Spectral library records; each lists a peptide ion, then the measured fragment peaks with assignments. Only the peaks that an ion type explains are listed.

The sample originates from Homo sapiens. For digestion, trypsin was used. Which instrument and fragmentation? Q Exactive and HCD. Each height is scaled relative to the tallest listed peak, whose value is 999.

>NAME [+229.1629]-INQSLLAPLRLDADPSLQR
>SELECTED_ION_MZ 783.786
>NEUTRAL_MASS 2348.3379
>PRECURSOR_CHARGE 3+
mz intensity Ion
175.119 139 y1
185.092 20 internal-PS
230.170 246 tag ion
286.151 44 y2-NH3
315.260 86 a1
343.254 77 b1
426.235 25 internal-PSLQ
457.298 45 b2
582.336 44 y5-H2O
583.319 61 y5-NH3
585.357 43 b3
600.347 999 y5
654.377 26 b4-H2O
668.420 28 b10++
672.388 82 b4
785.473 132 b5
786.410 36 y7
875.506 309 b14++
898.557 69 b6
969.594 78 b7
1014.522 19 y9
1363.724 22 y12-NH3
END
Probability: 99%

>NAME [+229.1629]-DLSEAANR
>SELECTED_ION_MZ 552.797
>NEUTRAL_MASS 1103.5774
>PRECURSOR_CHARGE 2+
mz intensity Ion
158.092 159 y1-NH3
175.119 622 y1
230.170 571 tag ion
272.136 277 y2-NH3
289.162 57 y2
343.172 57 y3-NH3
345.197 502 b1
414.210 42 y4-NH3
430.286 159 a2
431.236 478 y4
458.281 251 b2
517.317 45 a3
527.303 102 b3-H2O
543.789 82 parent-H2O++
544.283 118 parent-NH3++
545.313 288 b3
646.362 185 a4
647.309 232 y6
656.348 91 b4-H2O
674.356 999 b4
717.400 215 a5
745.394 769 b5
760.396 614 y7
788.440 49 a6
816.430 273 b6
END
Probability: 99%

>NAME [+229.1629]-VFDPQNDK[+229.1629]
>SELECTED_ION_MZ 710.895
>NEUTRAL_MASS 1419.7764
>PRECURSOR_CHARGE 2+
mz intensity Ion
226.119 40 internal-PQ
230.170 886 tag ion
301.243 236 a1
329.238 325 b1
376.275 477 y1
448.312 33 a2
455.188 54 internal-DPQN
476.306 134 b2
491.302 58 y2
591.333 999 b3
605.345 113 y3
733.403 39 y4
813.424 39 y5-NH3
816.448 34 b5
830.456 839 y5
945.485 39 y6
1045.515 79 b7
1092.552 80 y7
END
Probability: 99%

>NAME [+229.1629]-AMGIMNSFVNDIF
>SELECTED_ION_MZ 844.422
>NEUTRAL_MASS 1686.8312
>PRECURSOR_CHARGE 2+
mz intensity Ion
120.081 535 imm F
184.072 126 internal-NS-H2O
202.082 98 internal-NS
214.119 60 internal-VN
230.077 210 internal-ND
230.170 196 tag ion
235.107 63 internal-SF
246.090 91 internal-MN
273.212 75 a1
301.207 174 b1
329.146 160 internal-VND
343.161 75 internal-NDI
349.150 50 internal-NSF
432.248 140 b2
489.269 448 b3
574.359 234 a4
602.353 999 b4
733.394 548 b5
847.436 394 b6
906.474 88 a7
916.459 355 b7-H2O
934.469 477 b7
1053.542 115 a8
1063.527 70 b8-H2O
1064.515 87 b8-NH3
1081.536 140 b8
1180.603 44 b9
1409.671 43 b11
END
Probability: 99%

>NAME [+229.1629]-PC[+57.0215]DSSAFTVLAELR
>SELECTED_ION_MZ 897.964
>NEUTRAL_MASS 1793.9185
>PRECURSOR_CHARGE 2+
mz intensity Ion
120.081 320 imm F
158.092 151 y1-NH3
175.119 465 y1
230.170 999 tag ion
271.176 129 y2-NH3
288.203 826 y2
459.259 112 a2
487.254 96 b2
602.281 574 b3
776.344 197 b5
847.382 509 b6
994.450 258 b7
1077.488 314 b8-H2O
1095.499 320 b8
1106.618 101 y10
1193.652 707 y11
1194.566 206 b9
1308.679 137 y12
1468.709 118 y13
END
Probability: 99%